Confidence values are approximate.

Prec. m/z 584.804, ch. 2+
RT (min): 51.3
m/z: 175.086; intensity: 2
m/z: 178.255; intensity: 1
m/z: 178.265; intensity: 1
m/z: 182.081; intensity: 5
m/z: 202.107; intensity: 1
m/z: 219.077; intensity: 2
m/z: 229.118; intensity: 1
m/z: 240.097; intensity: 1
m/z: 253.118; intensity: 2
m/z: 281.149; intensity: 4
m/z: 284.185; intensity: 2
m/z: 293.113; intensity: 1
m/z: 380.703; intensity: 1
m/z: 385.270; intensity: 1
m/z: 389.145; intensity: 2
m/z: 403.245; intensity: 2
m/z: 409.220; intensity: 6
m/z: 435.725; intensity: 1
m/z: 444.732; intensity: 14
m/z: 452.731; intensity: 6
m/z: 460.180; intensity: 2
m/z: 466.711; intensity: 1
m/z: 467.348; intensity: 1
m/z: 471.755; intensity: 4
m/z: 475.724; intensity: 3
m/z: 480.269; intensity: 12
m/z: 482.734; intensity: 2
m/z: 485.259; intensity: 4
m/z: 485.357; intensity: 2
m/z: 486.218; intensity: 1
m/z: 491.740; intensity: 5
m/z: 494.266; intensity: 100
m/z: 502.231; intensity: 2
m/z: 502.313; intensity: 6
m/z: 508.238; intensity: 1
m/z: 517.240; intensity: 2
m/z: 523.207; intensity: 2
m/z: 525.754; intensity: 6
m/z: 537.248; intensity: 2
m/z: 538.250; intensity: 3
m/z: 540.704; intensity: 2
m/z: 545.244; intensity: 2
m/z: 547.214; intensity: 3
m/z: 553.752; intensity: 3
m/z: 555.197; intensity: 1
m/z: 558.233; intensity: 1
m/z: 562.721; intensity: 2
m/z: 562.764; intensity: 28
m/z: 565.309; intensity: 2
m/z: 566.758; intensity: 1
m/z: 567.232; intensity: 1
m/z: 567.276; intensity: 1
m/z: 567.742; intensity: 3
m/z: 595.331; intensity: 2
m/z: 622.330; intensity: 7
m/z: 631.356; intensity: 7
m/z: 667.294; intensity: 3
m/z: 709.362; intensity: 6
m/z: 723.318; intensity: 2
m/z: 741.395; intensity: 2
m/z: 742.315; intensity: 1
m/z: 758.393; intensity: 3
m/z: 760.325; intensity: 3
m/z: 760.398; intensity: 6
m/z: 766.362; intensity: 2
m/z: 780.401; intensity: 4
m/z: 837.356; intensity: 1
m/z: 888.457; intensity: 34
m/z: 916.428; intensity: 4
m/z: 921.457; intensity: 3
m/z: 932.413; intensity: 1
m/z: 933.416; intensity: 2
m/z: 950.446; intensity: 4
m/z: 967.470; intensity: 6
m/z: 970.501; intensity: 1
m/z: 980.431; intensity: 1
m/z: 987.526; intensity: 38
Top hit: RVFVEEQVY
Confidence: 99%
Alternatives: none
PTMs: none | Formula: C54H81N13O16 | Cleavages seen: 6 of 8 | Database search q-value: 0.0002 | From protein: Retinaldehyde dehydrogenase 3 (ALDH1A3, P47895) | Protein positions: 319-327
Ion assignments: [(182.081, "y_1+"), (229.118, "VE internal"), (281.149, "y_2+"), (380.703, "b_6++"), (403.245, "b_3+"), (435.725, "b_7-H2O++"), (444.732, "b_7++"), (485.259, "b_8-H2O++"), (486.218, "VEEQ internal"), (494.266, "b_8++"), (502.313, "b_4+"), (538.250, "y_4+"), (631.356, "b_5+"), (667.294, "y_5+"), (760.398, "b_6+"), (766.362, "y_6+"), (888.457, "b_7+"), (970.501, "b_8-NH3+"), (987.526, "b_8+")]

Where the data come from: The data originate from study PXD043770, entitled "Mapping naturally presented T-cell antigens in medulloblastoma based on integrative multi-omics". Origin (species): Homo sapiens. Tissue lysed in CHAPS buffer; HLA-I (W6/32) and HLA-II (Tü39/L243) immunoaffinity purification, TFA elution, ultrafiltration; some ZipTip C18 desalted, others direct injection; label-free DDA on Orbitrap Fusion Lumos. Conditions of this sample: material: brain tumor tissue; clinical group: medulloblastoma; extract: HLA class I immunoprecipitation (W6/32). No protease was added before measurement. The mass spectrometer used was Orbitrap Fusion Lumos, with CID as the fragmentation method.